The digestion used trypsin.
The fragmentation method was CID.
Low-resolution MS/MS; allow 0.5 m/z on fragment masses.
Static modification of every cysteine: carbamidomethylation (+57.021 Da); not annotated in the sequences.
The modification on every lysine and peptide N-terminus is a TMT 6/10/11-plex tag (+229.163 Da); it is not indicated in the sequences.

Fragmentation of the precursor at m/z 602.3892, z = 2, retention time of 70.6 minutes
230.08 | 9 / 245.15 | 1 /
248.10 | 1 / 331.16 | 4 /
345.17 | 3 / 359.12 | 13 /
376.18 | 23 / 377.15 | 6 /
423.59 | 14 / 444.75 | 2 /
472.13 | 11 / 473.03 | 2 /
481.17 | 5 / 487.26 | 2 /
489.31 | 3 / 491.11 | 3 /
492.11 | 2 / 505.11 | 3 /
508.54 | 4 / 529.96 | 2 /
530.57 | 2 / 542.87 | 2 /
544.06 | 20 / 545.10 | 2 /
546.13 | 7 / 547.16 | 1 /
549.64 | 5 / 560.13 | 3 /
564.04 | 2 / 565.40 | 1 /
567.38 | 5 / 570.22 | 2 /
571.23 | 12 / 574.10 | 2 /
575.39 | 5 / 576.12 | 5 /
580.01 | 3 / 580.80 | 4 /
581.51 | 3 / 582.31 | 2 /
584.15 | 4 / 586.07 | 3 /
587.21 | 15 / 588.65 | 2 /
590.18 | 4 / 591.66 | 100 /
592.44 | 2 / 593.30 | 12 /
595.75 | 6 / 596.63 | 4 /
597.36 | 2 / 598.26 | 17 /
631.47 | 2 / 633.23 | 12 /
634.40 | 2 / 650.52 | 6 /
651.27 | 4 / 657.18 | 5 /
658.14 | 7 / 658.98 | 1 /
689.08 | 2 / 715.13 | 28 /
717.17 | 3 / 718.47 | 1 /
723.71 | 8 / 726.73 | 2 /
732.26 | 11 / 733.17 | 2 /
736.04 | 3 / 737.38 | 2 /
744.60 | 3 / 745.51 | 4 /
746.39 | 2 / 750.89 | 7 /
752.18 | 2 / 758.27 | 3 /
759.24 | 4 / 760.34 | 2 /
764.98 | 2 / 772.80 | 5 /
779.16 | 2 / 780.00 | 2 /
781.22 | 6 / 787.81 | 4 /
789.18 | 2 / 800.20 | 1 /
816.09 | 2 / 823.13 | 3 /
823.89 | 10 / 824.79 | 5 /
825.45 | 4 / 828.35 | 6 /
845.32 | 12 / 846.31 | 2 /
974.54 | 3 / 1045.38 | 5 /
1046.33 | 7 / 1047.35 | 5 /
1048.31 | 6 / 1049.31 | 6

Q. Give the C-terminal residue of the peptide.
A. Residue: lysine (K).

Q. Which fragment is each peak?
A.
ion	m/z
a1	331.16
b1	359.12
y1	376.18
y1 isotope	377.15
y6 2+	423.59
b2	472.13
b2 isotope	473.03
y2	489.31
y3	546.13
y3 isotope	547.16
b3	571.23
precursor-H2O 2+	593.30
y4	633.23
y4 isotope	634.40
b4	658.14
b4 isotope	658.98
b5	715.13
y5	732.26
y5 isotope	733.17
y6	845.32
y6 isotope	846.31

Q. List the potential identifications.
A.
- EIVSGLK (prob. 0.95)

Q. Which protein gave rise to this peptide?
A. Rho GDP-dissociation inhibitor 3 (Arhgdig, Q62160), residues 142 to 148.

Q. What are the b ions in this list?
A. b1, b2, b3, b4 and b5.

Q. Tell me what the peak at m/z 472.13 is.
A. The signal at m/z 472.13 corresponds to b2, namely the first 2 residues (EI), charge 1+.

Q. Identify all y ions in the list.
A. y1, y2, y3, y4, y5 and y6.